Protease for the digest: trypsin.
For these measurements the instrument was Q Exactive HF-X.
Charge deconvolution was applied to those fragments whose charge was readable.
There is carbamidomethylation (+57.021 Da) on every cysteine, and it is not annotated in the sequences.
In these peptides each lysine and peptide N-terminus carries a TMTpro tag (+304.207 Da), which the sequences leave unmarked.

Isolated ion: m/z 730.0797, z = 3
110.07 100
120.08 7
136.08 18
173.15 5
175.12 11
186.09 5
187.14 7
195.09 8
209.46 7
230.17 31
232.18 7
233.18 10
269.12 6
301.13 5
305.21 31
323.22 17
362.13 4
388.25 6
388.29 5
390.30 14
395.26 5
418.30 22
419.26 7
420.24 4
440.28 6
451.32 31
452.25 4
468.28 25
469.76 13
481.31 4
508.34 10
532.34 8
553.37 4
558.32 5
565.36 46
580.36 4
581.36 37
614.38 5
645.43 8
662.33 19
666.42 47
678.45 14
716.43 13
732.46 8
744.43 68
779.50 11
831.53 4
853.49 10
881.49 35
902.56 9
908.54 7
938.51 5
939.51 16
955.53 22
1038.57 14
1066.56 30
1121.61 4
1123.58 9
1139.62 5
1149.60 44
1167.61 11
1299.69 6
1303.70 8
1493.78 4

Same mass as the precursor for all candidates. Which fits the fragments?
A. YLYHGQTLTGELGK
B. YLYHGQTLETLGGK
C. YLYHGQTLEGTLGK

YLYHGQTLETLGGK, option B. The matched b and y ions number 11 for A, 14 for B and 12 for C.

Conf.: very strong
Interpreted peaks: 110.07 (immonium H), 136.08 (immonium Y), 186.09 (int GQ), 195.09 (int HG), 301.13 (int YH), 305.21 (cleaved tag), 440.28 (a1), 451.32 (y1), 468.28 (b1), 469.76 (b5 2+), 508.34 (y2), 553.37 (a2), 565.36 (y3), 581.36 (b2), 678.45 (y4), 716.43 (a3), 744.43 (b3), 779.50 (y5), 853.49 (a4), 881.49 (b4), 908.54 (y6), 938.51 (b5), 1038.57 (a6), 1066.56 (b6), 1139.62 (a7), 1149.60 (b7-H2O), 1167.61 (b7)